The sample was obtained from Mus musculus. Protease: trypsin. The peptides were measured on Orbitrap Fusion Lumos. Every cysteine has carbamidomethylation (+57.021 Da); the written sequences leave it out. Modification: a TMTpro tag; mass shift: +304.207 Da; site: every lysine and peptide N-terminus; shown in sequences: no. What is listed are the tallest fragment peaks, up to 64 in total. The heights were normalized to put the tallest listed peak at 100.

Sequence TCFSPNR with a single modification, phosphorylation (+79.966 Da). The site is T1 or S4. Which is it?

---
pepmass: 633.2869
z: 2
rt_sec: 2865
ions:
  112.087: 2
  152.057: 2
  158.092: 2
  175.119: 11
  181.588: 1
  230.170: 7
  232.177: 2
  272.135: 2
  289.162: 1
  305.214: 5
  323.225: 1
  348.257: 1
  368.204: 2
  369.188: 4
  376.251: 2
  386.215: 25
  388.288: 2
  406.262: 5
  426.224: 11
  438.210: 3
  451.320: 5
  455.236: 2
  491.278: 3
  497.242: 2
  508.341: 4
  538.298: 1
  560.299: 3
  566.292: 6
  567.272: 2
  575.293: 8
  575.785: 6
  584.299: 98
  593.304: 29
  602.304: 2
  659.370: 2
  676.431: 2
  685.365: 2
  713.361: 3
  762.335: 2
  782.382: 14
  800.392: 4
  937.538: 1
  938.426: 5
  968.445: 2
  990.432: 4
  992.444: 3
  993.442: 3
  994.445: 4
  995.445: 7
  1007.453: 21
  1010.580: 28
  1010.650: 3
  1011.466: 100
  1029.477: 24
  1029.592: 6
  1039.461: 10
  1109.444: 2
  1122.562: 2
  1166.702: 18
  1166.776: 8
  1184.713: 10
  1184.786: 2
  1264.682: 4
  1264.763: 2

Site: S4. Peptide: TCFS(ph)PNR. Supporting ion data: b1 at 406.262, b2 at 566.292 and b3 at 713.361. Fit: S4, not T1.

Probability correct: 99%
Assigned peaks:
112.087 R-NH3 immonium
158.092 y1-NH3
175.119 y1
272.135 y2-NH3
289.162 y2
305.214 whole tag
368.204 y3-H2O
369.188 y3-NH3
386.215 y3
406.262 b1
455.236 y4-H3PO4
538.298 a2
566.292 b2
584.299 precursor-H3PO4^2+
602.304 y5-H3PO4
685.365 a3
713.361 b3
762.335 y6-H3PO4
782.382 b4-H3PO4